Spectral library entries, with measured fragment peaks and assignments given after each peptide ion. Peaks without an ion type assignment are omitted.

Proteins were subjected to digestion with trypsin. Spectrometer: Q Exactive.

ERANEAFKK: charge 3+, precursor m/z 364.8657
84.0442 | 16 <imm. E-18>
84.0813 | 70 <imm. K-17>
87.0562 | 5 <imm. N>
102.0556 | 25 <a1>
120.0810 | 18 <imm. F>
129.1025 | 100 <y1-18>
130.0866 | 14 <y1-17>
147.1131 | 14 <y1>
247.1604 | 2 <y4^2+>
268.1411 | 3 <b2-18>
269.1248 | 7 <b2-17>
275.2079 | 9 <y2>
286.1521 | 4 <b2>
302.6770 | 3 <y5-18^2+>
329.1941 | 2 <a3>
339.1794 | 2 <b3-18>
422.2768 | 11 <y3>
443.2387 | 3 <a4>
453.2225 | 12 <b4-18>
454.2045 | 4 <b4-17>
471.2308 | 23 <b4>
493.3157 | 5 <y4>
572.2791 | 11 <a5>
600.2734 | 31 <b5>
671.3090 | 3 <b6>
Match probability: 0.99

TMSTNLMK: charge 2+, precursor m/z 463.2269
104.0527 | 30 <imm. M>
129.1018 | 41 <y1-18>
130.0862 | 18 <y1-17>
147.1124 | 33 <y1>
205.1003 | 100 <a2>
233.0937 | 11 <b2>
260.1407 | 3 <y2-18>
278.1531 | 32 <y2>
285.1188 | 21 <int(STN-18)>
303.1289 | 62 <int(STN)>
329.1806 | 7 <int(TNL)>
391.2361 | 14 <y3>
416.2127 | 37 <int(STNL)>
505.2786 | 12 <y4>
606.3208 | 4 <y5>
693.3580 | 60 <y6>
824.3965 | 4 <y7>
Match probability: 0.99

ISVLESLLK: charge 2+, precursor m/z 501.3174
129.1020 | 54 <y1-18>
130.0865 | 36 <y1-17>
147.1125 | 53 <y1>
159.1132 | 51 <int(SV-28)>
173.1284 | 92 <a2>
183.1132 | 39 <b2-18>
185.1646 | 27 <int(VL-28)>
187.1082 | 46 <int(SV)>
199.0706 | 14 <int(ES-18)>
201.1233 | 96 <b2>
213.1602 | 17 <int(VL)>
215.1387 | 18 <int(LE-28)>
217.0810 | 9 <int(ES)>
243.1343 | 41 <int(LE)>
260.1973 | 67 <y2>
282.1808 | 32 <b3-18>
300.1915 | 26 <b3>
312.1552 | 49 <int(LES-18)>
330.1664 | 51 <int(LES)>
373.2817 | 22 <y3>
443.2485 | 31 <int(LESL)>
460.3144 | 67 <y4>
589.3556 | 68 <y5>
611.3427 | 13 <b6-18>
702.4447 | 89 <y6>
801.5043 | 55 <y7>
888.5400 | 100 <y8>
Match probability: 0.99